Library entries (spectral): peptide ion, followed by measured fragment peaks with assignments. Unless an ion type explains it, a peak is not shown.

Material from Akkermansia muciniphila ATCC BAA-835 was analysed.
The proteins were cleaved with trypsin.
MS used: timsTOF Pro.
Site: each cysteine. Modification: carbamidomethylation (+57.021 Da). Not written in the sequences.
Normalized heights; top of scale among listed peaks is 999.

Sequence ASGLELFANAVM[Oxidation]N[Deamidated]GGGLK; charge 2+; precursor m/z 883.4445
	329.183,174 = b4
	430.229,48 = a5
	431.262,116 = y5
	440.217,55 = b5-H2O
	458.223,457 = b5
	529.266,99 = y6-NH3
	543.315,174 = a6
	546.287,100 = y6
	553.294,46 = b6-H2O
	571.306,403 = b6
	693.326,336 = y7
	700.366,35 = b7-H2O
	718.378,275 = b7
	719.353,88 = y14++
	789.406,116 = b8
	792.392,205 = y8
	804.397,42 = y16++
	863.428,201 = y9
	874.937,38 = prec-NH3++
	886.432,51 = b9-NH3
	913.475,48 = y10-CH4SO
	974.494,75 = b10
	977.468,240 = y10
	1048.505,393 = y11
	1195.577,100 = y12
	1765.875,999 = prec
Assignment confidence: 98%